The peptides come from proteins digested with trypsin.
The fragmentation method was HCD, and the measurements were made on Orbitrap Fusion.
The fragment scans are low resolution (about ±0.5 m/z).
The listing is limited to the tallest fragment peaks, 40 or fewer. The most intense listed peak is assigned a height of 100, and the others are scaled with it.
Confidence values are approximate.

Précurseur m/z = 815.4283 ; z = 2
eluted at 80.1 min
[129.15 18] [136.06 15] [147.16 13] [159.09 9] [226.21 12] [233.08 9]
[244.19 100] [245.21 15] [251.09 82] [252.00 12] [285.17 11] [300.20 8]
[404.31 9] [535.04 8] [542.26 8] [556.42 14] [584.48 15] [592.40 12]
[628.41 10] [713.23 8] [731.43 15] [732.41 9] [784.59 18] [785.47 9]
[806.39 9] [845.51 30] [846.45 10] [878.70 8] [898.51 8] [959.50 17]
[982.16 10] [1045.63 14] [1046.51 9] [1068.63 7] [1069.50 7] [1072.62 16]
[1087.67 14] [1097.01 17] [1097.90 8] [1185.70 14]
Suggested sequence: GEIFHFNPGSVSIPK as its M+1 isotope
How sure: fairly high
Mods: none | Chemical formula: C76H113N19O21 | Calculated monoisotopic mass: 1627.8358 Da | Share of listed intensity explained: 55% | Observed mass: 1628.842 Da (M+1 peak) | Residues the ladder does not order: G1-I3, F4-H5, P8-V11, S12-I13
Fragment ions: y1 at 147.16, y2 at 244.19, y8 at 784.59, y9 at 898.51, y10 at 1045.63, b3 at 300.20, b6 at 731.43, b7 at 845.51, b11 at 1185.70, y1-18 at 129.15, y2-18 at 226.21, b10-18 at 1068.63, b10-17 at 1069.50, b10-18(2+) at 535.04, a2 at 159.09, a5 at 556.42, b5 or b11-18(2+) at 584.48, b6 M+1 at 732.41, y8 M+1 at 785.47, b7 M+1 at 846.45, y10 M+1 at 1046.51